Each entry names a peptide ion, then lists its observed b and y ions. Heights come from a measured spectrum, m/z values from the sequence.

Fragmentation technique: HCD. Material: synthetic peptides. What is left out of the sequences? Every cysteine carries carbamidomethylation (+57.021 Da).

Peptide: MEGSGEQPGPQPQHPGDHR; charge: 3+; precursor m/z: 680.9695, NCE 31
175.119 15 y1
261.090 20 b2
312.178 72 y2
318.112 6 b3
405.144 4 b4
472.228 12 y8++
581.279 35 y5
584.784 9 y10++
591.208 3 b6
613.295 12 y11++
661.821 100 y12++
718.338 16 y6
719.266 6 b7
790.372 4 y14++
818.882 7 y15++
846.397 4 y7
862.398 8 y16++
890.909 32 y17++
943.449 34 y8
955.430 15 y18++
1168.561 4 y10
1322.635 7 y12

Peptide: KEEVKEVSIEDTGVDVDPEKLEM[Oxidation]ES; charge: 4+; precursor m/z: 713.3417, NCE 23
106.050 12 y1
235.092 7 y2
382.128 12 y3
421.735 3 b7++
486.256 5 b4
489.726 62 y8++
515.267 6 b14+++
521.793 3 b9++
547.240 11 y9++
553.609 5 b15+++
586.314 5 b10++
586.632 5 b16+++
596.774 2 y10++
624.974 2 b17+++
643.827 5 b11++
657.325 6 b18+++
694.351 15 b12++
703.821 19 y12++
722.862 37 b13++
732.332 4 y13++
752.349 3 y6
772.396 36 b14++
780.732 4 b21+++
823.746 12 b22+++
829.910 100 b15++
842.462 5 b7
872.758 8 b23+++
879.444 19 b16++
881.392 3 y7
915.772 5 b24+++
936.957 40 b17++
978.445 37 y8
1093.472 12 y9

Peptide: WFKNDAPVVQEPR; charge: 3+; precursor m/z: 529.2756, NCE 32
136.589 1 y2++
175.119 5 y1
265.140 2 y4++
272.172 54 y2
314.674 5 y5++
334.155 5 b2
346.164 4 b5++
381.682 5 b6++
401.214 18 y3
412.735 27 y7++
430.208 18 b7++
462.250 1 b3
479.743 3 b8++
529.273 83 y4
529.277 83 b9++
576.293 6 b4
593.306 2 b10++
626.836 3 y11++
628.341 100 y5
691.320 6 b5
700.370 2 y12++
727.410 32 y6
762.357 26 b6
824.462 39 y7
859.410 1 b7
895.500 1 y8
958.478 9 b8
1010.527 1 y9
1057.547 1 b9
1124.569 2 y10

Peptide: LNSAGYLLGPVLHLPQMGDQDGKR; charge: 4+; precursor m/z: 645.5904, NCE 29
159.092 15 y4+++
175.119 6 y1
228.134 19 b2
302.164 3 y5++
315.166 15 b3
360.235 10 y3
386.203 10 b4
388.188 3 y7++
443.225 3 b5
564.295 16 y15+++
566.264 13 y10++
583.302 49 y16+++
603.321 7 y5
606.288 5 b6
620.996 29 y17+++
622.806 7 y11++
658.691 17 y18+++
691.336 17 y12++
713.046 7 y19+++
719.372 5 b7
732.053 11 y20+++
747.878 9 y13++
755.732 5 y21+++
784.742 7 y22+++
797.412 5 y14++
832.456 4 b8
845.938 45 y15++
874.449 100 y16++
930.991 50 y17++
931.503 53 b18++
987.533 20 y18++
1131.521 16 y10
1244.605 4 y11

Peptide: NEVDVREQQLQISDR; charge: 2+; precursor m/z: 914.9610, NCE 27
175.119 22 y1
244.093 4 b2
377.178 3 y3
490.262 2 y4
636.836 5 y10++
686.371 100 y11++
743.884 3 y12++
793.418 21 y13++
842.400 2 b7
987.522 4 y8
1116.564 2 y9
1211.601 2 b10
1339.660 3 b11
1654.803 15 b14

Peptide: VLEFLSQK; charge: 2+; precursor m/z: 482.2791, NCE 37
147.113 28 y1
213.160 50 b2
275.171 26 y2
342.202 7 b3
362.203 100 y3
475.287 42 y4
622.356 48 y5
751.398 72 y6
864.483 30 y7

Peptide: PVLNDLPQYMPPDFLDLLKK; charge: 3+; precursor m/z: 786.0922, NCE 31
147.113 10 y1
197.128 9 b2
275.208 3 y2
310.213 5 b3
501.376 6 y4
539.282 10 b5
544.821 6 y9++
593.348 100 y10++
652.366 33 b6
658.868 4 y11++
877.478 40 b8
1040.541 22 b9
1088.635 22 y9
1185.688 85 y10
1316.728 6 y11

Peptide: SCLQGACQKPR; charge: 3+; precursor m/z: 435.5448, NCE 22
175.119 1 y1
248.070 27 b2
272.172 2 y2
344.682 2 y5++
361.154 4 b3
380.200 2 y6++
400.267 1 y3
408.711 25 y7++
472.740 34 y8++
489.213 1 b4
528.325 1 y4
529.282 100 y9++
546.234 1 b5
609.298 5 y10++
617.271 1 b6
688.356 1 y5
759.393 1 y6
816.414 4 y7
944.473 1 y8

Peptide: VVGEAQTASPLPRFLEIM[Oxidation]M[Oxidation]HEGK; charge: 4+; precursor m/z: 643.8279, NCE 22
199.144 38 b2
204.134 1 y2
256.166 3 b3
333.177 1 y3
385.208 6 b4
439.199 1 y7++
456.245 3 b5
577.297 4 y14+++
584.304 2 b6
606.308 5 y15+++
629.987 5 y16+++
633.797 1 y10++
663.669 7 y17+++
685.352 2 b7
706.355 8 y18+++
730.034 15 y19+++
747.378 1 b20+++
756.389 1 b8
760.373 3 y12++
773.049 3 y20+++
790.392 1 b21+++
792.056 100 y21+++
816.915 1 y13++
825.079 7 y22+++
843.421 2 b9
848.457 1 b16++
865.442 13 y14++
908.958 11 y15++
944.476 6 y16++
995.000 8 y17++
1059.030 1 y18++
1094.548 1 y19++

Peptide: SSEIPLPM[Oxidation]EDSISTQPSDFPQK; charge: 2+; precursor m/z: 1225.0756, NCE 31
147.113 3 y1
175.071 11 b2
304.114 60 b3
372.224 62 y3
417.198 11 b4
514.251 27 b5
519.293 41 y4
627.335 9 b6
634.320 6 y5
818.404 100 y7
871.423 7 b8
911.912 81 y16++
946.463 9 y8
968.454 3 y17++
1016.980 19 y18++
1047.510 16 y9
1073.522 3 y19++
1134.543 44 y10
1247.627 4 y11
1334.659 15 y12
1449.686 8 y13
1578.728 10 y14
1822.816 17 y16

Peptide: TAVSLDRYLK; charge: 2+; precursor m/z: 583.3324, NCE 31
147.113 55 y1
173.092 89 b2
260.197 9 y2
272.160 14 b3
359.193 8 b4
447.756 22 y7++
497.290 79 y8++
510.280 4 b9++
532.809 19 y9++
579.361 14 y4
694.388 18 y5
743.405 16 b7
807.472 18 y6
894.504 100 y7
906.468 12 b8
993.573 40 y8
1019.552 21 b9

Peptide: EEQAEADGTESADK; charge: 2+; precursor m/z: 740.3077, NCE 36
147.113 14 y1
259.092 21 b2
262.140 34 y2
333.177 25 y3
387.151 27 b3
420.209 70 y4
458.188 8 b4
549.251 30 y5
587.231 1 b5
650.299 17 y6
707.321 92 y7
822.348 68 y8
893.385 100 y9
1022.427 58 y10
1093.464 56 y11
1221.523 5 y12

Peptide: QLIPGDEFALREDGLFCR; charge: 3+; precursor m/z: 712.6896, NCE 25
175.119 1 y1
242.150 18 b2
335.150 1 y2
355.234 16 b3
452.287 1 b4
482.218 1 y3
526.751 1 y8++
583.293 1 y9++
618.811 1 y10++
652.324 3 y5
692.346 2 y11++
756.867 4 y12++
767.350 1 y6
814.380 1 y13++
842.891 5 y14++
891.417 100 y15++
896.393 1 y7
947.959 15 y16++
1004.501 1 y17++

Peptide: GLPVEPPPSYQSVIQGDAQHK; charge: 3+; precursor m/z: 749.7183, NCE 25
147.113 1 y1
171.113 1 b2
268.166 3 b3
367.234 1 b4
448.733 1 y8++
483.267 3 y4
496.277 7 b5
605.812 1 y11++
655.316 4 y6
687.344 1 y12++
779.386 1 y14++
783.374 3 y7
827.913 9 y15++
876.439 100 y16++
896.458 4 y8
940.961 15 y17++
990.495 3 y18++
1039.021 6 y19++
1082.559 3 y10